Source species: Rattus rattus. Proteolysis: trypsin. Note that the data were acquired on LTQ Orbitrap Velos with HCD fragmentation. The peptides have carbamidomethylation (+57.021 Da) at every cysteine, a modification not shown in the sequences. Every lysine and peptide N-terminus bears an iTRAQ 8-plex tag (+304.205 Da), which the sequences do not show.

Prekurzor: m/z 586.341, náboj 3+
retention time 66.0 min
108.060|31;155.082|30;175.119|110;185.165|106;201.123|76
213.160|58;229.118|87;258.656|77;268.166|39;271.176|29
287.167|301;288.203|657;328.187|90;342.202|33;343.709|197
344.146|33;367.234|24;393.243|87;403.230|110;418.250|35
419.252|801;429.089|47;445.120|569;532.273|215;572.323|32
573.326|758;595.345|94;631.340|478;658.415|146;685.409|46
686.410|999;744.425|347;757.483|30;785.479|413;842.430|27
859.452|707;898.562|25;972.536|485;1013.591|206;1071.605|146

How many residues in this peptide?
13 residues in total.

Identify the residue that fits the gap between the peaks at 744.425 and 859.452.
The residue matching the gap of 115.027 is aspartate (D), residue mass 115.027.

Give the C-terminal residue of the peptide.
It is arginine (R).

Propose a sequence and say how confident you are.
NPGLVLDIVEDLR (99%)

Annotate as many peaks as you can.
mz,ion
175.119,y1+
288.203,y2+
403.230,y3+
532.273,y4+
631.340,y5+
744.425,y6+
859.452,y7+
972.536,y8+
1071.605,y9+
419.252,b1+
573.326,b3+
686.410,b4+
785.479,b5+
898.562,b6+
1013.591,b7+
271.176,y2-NH3+
842.430,y7-NH3+
658.415,a4+
757.483,a5+
155.082,internal-PG
185.165,internal-LV-CO
201.123,internal-LD-CO
213.160,internal-LV
229.118,internal-LD
268.166,internal-PGL
328.187,internal-VLD
342.202,internal-LDI
344.146,internal-VED
367.234,internal-PGLV
595.345,internal-PGLVLD

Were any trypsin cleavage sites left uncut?
The peptide contains none.